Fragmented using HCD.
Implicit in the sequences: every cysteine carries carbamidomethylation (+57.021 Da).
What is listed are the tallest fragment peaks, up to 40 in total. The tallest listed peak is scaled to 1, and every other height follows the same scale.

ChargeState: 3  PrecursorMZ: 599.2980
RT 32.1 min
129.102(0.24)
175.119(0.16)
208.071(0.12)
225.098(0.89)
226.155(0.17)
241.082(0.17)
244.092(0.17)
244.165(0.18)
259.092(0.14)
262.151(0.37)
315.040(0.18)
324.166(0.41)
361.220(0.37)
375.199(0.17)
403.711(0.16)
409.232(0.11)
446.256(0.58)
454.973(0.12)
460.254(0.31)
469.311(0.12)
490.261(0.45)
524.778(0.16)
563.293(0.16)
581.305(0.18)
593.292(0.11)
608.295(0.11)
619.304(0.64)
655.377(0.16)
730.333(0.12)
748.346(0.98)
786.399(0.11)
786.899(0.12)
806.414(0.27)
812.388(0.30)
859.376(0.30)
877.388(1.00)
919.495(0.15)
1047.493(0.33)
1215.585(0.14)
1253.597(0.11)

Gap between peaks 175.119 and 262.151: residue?
The separation is 87.032, consistent with serine (S) at residue mass 87.032.

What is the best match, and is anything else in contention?
SHVKEPAGLEEEEVSR [very strong, 99%]

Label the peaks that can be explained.
mz,ion
877.388,y7
748.346,y6
225.098,b2
619.304,y5
490.261,y4
324.166,b3
262.151,y2
361.220,y3
1047.493,y9
460.254,b9²⁺
859.376,y7-H2O
806.414,b8
581.305,b5
241.082,internal EE-H2O
375.199,b7²⁺
403.711,b8²⁺
563.293,b5-H2O
524.778,b10²⁺
175.119,y1
919.495,b9
1215.585,y11
259.092,internal EE
730.333,y6-H2O
786.899,y14²⁺ isotope
608.295,y11²⁺
786.399,y14²⁺
593.292,precursor-H2O³⁺

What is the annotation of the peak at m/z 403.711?
Identity of m/z 403.711: b8²⁺ - the first 8 residues (SHVKEPAG), charge 2+.